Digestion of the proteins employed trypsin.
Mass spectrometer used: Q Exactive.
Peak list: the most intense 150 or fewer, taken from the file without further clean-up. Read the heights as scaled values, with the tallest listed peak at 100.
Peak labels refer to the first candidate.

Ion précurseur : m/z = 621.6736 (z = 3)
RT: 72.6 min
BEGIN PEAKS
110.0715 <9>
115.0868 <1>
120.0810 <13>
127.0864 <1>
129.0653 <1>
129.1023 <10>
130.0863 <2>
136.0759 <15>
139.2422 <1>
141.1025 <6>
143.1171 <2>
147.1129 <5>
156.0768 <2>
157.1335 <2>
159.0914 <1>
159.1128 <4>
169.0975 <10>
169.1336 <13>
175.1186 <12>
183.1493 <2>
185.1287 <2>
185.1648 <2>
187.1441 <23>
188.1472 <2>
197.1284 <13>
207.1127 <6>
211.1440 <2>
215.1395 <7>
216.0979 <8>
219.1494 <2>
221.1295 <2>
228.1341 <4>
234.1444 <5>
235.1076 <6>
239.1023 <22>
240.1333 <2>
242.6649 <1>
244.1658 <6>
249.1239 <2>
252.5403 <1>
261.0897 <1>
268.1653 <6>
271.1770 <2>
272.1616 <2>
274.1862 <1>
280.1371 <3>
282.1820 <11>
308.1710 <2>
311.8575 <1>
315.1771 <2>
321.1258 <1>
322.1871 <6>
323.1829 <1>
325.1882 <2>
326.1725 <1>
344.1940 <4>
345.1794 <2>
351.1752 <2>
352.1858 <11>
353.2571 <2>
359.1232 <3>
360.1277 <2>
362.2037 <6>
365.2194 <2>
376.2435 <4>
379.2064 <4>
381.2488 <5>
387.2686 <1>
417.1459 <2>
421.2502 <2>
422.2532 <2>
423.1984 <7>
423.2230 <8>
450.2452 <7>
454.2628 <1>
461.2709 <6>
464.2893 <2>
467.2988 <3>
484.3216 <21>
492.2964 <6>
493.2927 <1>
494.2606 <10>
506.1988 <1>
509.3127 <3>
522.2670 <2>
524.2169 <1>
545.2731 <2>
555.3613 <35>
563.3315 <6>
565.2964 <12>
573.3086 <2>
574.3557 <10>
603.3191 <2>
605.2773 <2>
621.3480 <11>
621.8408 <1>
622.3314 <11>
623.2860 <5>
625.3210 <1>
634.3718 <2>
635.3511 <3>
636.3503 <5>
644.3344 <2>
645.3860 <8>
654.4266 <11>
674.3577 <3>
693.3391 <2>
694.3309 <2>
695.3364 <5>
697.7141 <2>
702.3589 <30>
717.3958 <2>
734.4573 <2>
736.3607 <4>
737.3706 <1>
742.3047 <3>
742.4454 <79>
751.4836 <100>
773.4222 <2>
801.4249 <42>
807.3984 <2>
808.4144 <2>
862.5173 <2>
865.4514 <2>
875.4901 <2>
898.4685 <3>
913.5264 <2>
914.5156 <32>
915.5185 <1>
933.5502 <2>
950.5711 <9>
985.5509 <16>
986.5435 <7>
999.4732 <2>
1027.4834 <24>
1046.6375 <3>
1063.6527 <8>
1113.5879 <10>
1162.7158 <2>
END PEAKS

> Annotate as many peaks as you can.
129.1023  y(1)-H2O
130.0863  y(1)-NH3
136.0759  immonium Y
147.1129  y(1)
207.1127  a(2)
216.0979  ASG internal
234.1444  y(2)
235.1076  b(2)
268.1653  VPA internal
272.1616  SAI internal
282.1820  PAL internal
325.1882  GVPA internal
344.1940  y(3)-H2O
345.1794  y(3)-NH3
362.2037  y(3)
381.2488  VPAL internal
461.2709  y(4)
493.2927  y(10)²⁺
574.3557  y(5)
605.2773  b(6)-H2O
623.2860  b(6)
645.3860  y(6)
736.3607  b(7)
737.3706  b(7)+i
742.4454  y(7)
807.3984  b(8)

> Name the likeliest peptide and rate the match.
YAMVSAIAASGVPALVQSK [99%]

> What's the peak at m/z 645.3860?
The ion y(6) accounts for m/z 645.3860: the last 6 residues (ALVQSK), charge 1+.